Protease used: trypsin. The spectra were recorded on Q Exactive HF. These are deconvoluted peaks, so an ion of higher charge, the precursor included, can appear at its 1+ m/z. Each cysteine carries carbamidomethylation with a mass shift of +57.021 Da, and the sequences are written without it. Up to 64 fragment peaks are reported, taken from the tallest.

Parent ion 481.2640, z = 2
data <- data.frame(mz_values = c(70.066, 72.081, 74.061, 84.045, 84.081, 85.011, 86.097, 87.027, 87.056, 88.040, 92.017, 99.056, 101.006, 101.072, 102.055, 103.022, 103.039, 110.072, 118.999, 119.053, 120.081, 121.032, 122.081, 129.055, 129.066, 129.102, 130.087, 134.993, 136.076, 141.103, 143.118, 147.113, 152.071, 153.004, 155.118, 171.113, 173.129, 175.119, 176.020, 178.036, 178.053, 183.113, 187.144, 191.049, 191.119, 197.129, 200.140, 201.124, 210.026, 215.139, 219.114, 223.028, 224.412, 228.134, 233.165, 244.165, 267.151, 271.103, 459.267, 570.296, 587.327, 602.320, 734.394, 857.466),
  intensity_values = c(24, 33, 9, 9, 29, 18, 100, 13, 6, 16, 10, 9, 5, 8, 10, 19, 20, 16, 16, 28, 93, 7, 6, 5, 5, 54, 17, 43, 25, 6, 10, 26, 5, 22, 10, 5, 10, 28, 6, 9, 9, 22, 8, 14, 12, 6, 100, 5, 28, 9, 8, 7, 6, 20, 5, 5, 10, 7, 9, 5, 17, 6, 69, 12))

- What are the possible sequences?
  NIFQNGLR, probability 0.95

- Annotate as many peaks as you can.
  84.045: Imm-Q-17
86.097: Imm-L/I
87.056: a1
101.072: Imm-Q
120.081: Imm-F
175.119: y1
200.140: a2
228.134: b2
459.267: y4
570.296: y5-17
587.327: y5
734.394: y6

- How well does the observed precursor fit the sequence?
  The expected m/z is 481.2643, making the error -0.7 ppm.

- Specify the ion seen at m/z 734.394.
  What appears at m/z 734.394 is y6, namely the last 6 residues (FQNGLR), charge 1+.

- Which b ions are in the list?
  b2.

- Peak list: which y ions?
  y1, y4, y5 and y6.